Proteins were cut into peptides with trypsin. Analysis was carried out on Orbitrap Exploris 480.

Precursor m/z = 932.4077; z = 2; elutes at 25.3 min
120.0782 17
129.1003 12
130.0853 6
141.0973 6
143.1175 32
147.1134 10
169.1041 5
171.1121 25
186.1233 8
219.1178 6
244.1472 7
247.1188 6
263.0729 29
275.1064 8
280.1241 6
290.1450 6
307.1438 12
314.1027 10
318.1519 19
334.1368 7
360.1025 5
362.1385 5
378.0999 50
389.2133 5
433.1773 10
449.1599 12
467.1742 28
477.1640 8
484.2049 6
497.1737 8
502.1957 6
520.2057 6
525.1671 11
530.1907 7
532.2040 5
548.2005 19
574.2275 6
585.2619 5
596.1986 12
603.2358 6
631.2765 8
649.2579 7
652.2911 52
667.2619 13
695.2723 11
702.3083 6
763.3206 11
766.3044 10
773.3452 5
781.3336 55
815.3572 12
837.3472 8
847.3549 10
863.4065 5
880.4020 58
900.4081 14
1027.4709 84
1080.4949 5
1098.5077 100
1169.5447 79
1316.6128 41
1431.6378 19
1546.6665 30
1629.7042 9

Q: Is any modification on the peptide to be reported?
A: Yep: oxidation on M3, carbamidomethylation on K12, carbamidomethylation on C13 and carbamidomethylation on C14.

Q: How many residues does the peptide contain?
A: Number of residues: 15.

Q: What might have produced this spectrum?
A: AVM(ox)DDFAAFVEK(cam)C(cam)C(cam)K
ID confidence: 0.90
Also possible: nothing close

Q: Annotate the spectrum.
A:
* 130.0853 = y1-NH3+
* 143.1175 = a2+
* 147.1134 = y1+
* 171.1121 = b2+
* 307.1438 = y2+
* 318.1519 = b3+
* 362.1385 = internal VM(ox)D
* 378.0999 = internal M(ox)DD
* 433.1773 = b4+
* 467.1742 = y3+
* 477.1640 = internal VM(ox)DD
* 484.2049 = b5-CH4SO+
* 520.2057 = a5+
* 525.1671 = internal M(ox)DDF
* 530.1907 = b5-H2O+
* 548.2005 = b5+
* 631.2765 = b6-CH4SO+
* 652.2911 = y4+
* 695.2723 = b6+
* 702.3083 = b7-CH4SO+
* 763.3206 = y5-H2O+
* 766.3044 = b7+
* 773.3452 = b8-CH4SO+
* 781.3336 = y5+
* 815.3572 = y13-CH4SO++
* 837.3472 = b8+
* 847.3549 = y13++
* 880.4020 = y6+
* 900.4081 = parent-CH4SO++
* 1027.4709 = y7+
* 1080.4949 = y8-H2O+
* 1098.5077 = y8+
* 1169.5447 = y9+
* 1316.6128 = y10+
* 1431.6378 = y11+
* 1546.6665 = y12+
* 1629.7042 = y13-CH4SO+

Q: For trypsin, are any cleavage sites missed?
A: It has none.

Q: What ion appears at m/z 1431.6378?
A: m/z 1431.6378 = y11+; the last 11 residues (DFAAFVEKCCK), charge 1+.

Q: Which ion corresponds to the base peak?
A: The identity of the m/z 1098.5077 peak is y8+: the last 8 residues (AFVEKCCK), charge 1+.